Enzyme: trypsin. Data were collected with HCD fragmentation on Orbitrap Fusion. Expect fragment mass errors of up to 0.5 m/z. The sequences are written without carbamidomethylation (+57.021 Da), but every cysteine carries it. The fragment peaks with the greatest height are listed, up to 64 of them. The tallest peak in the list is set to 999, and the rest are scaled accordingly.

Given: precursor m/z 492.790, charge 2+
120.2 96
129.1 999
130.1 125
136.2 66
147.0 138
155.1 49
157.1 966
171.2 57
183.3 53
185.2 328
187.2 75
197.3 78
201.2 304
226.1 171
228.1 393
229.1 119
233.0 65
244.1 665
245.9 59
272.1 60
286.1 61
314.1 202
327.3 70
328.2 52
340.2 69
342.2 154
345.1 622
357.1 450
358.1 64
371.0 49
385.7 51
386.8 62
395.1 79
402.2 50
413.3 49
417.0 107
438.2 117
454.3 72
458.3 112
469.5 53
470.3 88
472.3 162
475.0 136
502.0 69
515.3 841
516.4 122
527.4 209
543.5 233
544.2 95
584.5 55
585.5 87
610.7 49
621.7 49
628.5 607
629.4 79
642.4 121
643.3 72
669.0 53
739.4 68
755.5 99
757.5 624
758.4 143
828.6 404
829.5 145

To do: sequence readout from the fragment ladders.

The 2+ precursor at m/z 492.790 corresponds to a neutral mass of 983.565 Da.

y series (read from the C-terminus; start 19.018, water plus a proton):
y1 147.0: +128.0 = K/Q
y2 244.1: +97.1 = P
y3 345.1: +101.0 = T
y4 458.3: +113.2 = L/I
y5 515.3: +57.0 = G
y6 628.5: +113.2 = L/I
y7 757.5: +129.0 = E
y8 828.6: +71.1 = A
Between the last y ion and the whole peptide (MH+): 156.0 = perhaps R, or G + V (order unknown)

Stepping through the b ions from the N-terminus, beginning from a proton (1.007):
b? 157.1: +156.1 = perhaps R, or G + V (order unknown)
b? 228.1: +71.0 = A
b? 357.1: +129.0 = E
b? 470.3: +113.2 = L/I
b? 527.4: +57.1 = G

Partial sequence: <156.1>AELGLTP(K/Q). Each L may be isoleucine.

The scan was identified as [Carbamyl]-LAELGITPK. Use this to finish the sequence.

[Carbamyl]-L accounts for the 156.1 gap (calc. 156.090).
The peptide's calculated mass is 983.565 Da.

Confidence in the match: probable
Assignments: 129.1 is a1 | 147.0 is y1 | 157.1 is b1 | 226.1 is y2-H2O | 228.1 is b2 | 244.1 is y2 | 345.1 is y3 | 357.1 is b3 | 358.1 is b3+i | 458.3 is y4 | 470.3 is b4 | 515.3 is y5 | 516.4 is y5+i | 527.4 is b5 | 628.5 is y6 | 629.4 is y6+i | 739.4 is y7-H2O | 757.5 is y7 | 758.4 is y7+i | 828.6 is y8 | 829.5 is y8+i